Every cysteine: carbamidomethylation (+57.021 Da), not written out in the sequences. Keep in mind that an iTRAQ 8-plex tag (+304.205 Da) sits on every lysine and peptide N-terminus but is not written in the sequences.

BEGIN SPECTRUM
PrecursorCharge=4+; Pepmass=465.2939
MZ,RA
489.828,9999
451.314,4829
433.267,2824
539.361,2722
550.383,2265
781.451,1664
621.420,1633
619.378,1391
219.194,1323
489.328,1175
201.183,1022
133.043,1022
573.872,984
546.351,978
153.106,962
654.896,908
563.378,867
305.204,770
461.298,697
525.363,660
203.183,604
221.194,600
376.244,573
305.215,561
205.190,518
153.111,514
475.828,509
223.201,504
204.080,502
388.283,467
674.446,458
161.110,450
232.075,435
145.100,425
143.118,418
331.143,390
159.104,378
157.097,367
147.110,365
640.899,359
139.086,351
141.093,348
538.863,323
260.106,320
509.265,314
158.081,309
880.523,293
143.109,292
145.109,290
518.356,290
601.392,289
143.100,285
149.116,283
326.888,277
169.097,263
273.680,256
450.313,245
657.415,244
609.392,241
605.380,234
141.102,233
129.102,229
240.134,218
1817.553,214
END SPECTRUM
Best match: AGIKVCAVK
Assignment confidence: 99%
PTMs: only the fixed ones
Monoisotopic mass: 1857.1638 Da
Mass error: -9.3 ppm
Explained intensity: 61%
Bonds covered: 8 of 8
Precursor neutral mass: 1857.146 Da
Residues whose order the peaks leave open: none
Fragment ions:
  133.043 C(cam) immonium
  204.080 internal-CA-CO
  232.075 internal-CA
  260.106 internal-VC
  305.215 intact tag
  331.143 internal-VCA
  376.244 b1
  433.267 b2
  451.314 y1
  489.828 b4 2+
  518.356 a3
  539.361 b5 2+
  546.351 b3
  550.383 y2
  619.378 b6 2+
  621.420 y3
  654.896 b7 2+
  781.451 y4
  880.523 y5

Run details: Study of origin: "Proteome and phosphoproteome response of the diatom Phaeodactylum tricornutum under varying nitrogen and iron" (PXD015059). The specimen is from Phaeodactylum tricornutum. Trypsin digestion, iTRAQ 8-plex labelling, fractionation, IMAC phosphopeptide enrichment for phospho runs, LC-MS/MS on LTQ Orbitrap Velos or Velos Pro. Conditions of this sample: material: cells; fraction: fraction 2. MS/MS acquired on LTQ Orbitrap Velos.